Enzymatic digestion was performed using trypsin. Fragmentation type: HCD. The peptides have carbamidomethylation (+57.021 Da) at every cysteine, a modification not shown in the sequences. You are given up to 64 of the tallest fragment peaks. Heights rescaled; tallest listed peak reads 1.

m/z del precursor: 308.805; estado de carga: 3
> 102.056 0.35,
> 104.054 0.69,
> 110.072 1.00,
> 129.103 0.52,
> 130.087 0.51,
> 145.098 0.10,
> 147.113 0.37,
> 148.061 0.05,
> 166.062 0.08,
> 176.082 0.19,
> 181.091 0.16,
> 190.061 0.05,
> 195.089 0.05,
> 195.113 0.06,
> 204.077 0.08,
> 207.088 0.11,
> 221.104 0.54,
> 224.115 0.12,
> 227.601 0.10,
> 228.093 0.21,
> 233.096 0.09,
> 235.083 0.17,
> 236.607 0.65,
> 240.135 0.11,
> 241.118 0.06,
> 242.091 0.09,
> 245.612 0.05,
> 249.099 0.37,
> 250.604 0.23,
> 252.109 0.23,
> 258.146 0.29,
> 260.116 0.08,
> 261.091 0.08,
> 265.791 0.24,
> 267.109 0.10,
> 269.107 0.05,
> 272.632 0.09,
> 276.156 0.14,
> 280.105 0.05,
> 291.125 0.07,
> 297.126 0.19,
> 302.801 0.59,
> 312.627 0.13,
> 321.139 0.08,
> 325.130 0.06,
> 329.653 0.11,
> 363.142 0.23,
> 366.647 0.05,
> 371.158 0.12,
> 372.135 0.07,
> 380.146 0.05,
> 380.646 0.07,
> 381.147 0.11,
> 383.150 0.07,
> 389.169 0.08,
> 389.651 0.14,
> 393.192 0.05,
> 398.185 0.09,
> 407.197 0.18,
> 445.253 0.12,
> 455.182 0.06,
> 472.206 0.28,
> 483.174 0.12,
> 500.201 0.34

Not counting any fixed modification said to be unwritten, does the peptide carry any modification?
No, none to report.

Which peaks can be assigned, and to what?
a1 at 102.056, M immonium at 104.054, H immonium at 110.072, y1-18 at 129.103, y1-17 at 130.087, y1 at 147.113, internal-HN-28 at 224.115, internal-ME-28 at 233.096, b2-18 at 249.099, b4-18^2 at 250.604, internal-HN at 252.109, y2-18 at 258.146, internal-ME at 261.091, y6^3 at 265.791, b2 at 267.109, internal-HM at 269.107, y4^2 at 272.632, y2 at 276.156, precursor-18^3 at 302.801, y5-17^2 at 321.139, b5^2 at 325.130, y5^2 at 329.653, b3-18 at 363.142, b6-18^2 at 380.646, internal-NHM at 383.150, internal-HNH at 389.169, b6^2 at 389.651, y6^2 at 398.185, y3 at 407.197, b4-18 at 500.201

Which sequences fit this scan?
1. EHNHMEK (confident)